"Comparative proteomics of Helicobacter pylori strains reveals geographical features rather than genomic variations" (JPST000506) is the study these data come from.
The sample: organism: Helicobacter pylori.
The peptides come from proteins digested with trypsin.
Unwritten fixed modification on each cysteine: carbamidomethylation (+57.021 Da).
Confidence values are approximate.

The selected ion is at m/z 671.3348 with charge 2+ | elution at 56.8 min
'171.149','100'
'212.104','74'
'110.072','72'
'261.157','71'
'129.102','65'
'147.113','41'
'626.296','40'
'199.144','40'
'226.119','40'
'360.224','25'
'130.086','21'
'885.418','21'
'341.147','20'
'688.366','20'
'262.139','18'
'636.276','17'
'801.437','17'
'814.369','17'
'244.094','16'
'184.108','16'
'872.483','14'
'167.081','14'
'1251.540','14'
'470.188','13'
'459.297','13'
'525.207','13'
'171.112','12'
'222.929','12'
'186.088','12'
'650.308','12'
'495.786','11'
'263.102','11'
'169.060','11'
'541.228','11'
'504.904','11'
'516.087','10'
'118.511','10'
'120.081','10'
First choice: PNEEALNDVVNK - 99%
Matched intensity: 44%
Backbone bonds with an ion: 9 of 11
Precursor neutral mass: 1340.655 Da
Residues the ladder does not order: P1-N2, N7-D8
Fragment annotation: 147.113: y1 +K | 261.157: y2 +N | 360.224: y3 +V | 459.297: y4 +V | 688.366: y6 +ND | 801.437: y7 +L | 872.483: y8 +A | 212.104: b2 +PN | 341.147: b3 +E | 470.188: b4 +E | 541.228: b5 +A | 129.102: y1-H2O | 130.086: y1-NH3 | 184.108: a2